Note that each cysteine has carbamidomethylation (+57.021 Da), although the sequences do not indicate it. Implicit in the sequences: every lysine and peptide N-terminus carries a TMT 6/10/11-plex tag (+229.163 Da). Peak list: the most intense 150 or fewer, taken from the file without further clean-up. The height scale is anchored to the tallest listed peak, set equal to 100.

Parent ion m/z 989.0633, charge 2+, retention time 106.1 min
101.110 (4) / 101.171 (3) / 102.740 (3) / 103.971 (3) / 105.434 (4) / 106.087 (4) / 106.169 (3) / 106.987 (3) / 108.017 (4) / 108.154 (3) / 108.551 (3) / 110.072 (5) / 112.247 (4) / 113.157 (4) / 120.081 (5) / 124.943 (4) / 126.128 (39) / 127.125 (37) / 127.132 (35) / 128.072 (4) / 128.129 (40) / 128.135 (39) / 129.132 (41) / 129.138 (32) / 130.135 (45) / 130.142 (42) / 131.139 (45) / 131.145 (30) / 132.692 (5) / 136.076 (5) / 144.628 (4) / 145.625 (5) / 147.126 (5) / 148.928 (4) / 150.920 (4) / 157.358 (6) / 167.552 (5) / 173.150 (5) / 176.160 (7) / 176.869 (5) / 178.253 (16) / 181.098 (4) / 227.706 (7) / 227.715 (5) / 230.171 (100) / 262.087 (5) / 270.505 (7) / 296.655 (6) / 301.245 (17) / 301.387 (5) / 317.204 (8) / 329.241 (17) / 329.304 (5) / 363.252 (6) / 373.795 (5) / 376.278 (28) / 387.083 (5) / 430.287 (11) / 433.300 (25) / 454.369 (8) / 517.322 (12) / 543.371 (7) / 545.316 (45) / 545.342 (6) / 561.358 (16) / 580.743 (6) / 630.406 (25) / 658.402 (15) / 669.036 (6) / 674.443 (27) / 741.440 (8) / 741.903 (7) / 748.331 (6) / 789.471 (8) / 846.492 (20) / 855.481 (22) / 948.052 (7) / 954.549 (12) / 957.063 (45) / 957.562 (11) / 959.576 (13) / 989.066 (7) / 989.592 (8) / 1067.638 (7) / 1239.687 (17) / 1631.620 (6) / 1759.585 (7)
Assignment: VSEIM(+15.99)NVIGDIQGK
Confidence: 0.99
Competing matches: -
Modified residues: oxidation on M5; Formula: C80[13C]8H151N19[15N]2O27S; Theoretical neutral mass: 1976.1018 Da; Matched intensity: 76%; Protein: Ribose-phosphate pyrophosphokinase (prs, B8FY56); Position in protein: 201-214; Organism: Desulfitobacterium hafniense; Neutral mass: 1976.112 Da; Order taken from the database: S2-E3, M5-V7
Peak annotations: tag reporter (126.128); tag reporter (127.125); tag reporter (127.132); tag reporter (128.129); tag reporter (128.135); tag reporter (129.132); tag reporter (129.138); tag reporter (130.135); tag reporter (130.142); tag reporter (131.139); tag reporter (131.145); whole tag (230.171); a1 (301.245); b1 (329.241); y1 (376.278); y2 (433.300); a3 (517.322); b3 (545.316); y3 (561.358); a4 (630.406); b4 (658.402); y4 (674.443); b5-CH4SO (741.440); y5 (789.471); y6 (846.492); b6-CH4SO (855.481); b7-CH4SO (954.549); precursor-CH4SO++ (957.063); precursor-CH4SO++ iso1 (957.562); y7 (959.576); precursor++ (989.066); b8-CH4SO (1067.638); b10-CH4SO (1239.687)

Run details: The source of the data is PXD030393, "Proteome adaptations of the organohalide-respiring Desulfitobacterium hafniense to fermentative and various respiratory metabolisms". Sample species: Desulfitobacterium hafniense DCB-2. Sample details: strain: DCB-2; material: cells; extract: OFF-Gel peptide fraction; fraction: 01. The protein sample was treated with trypsin for digestion. Fragmentation: HCD; instrument: Orbitrap Fusion Lumos.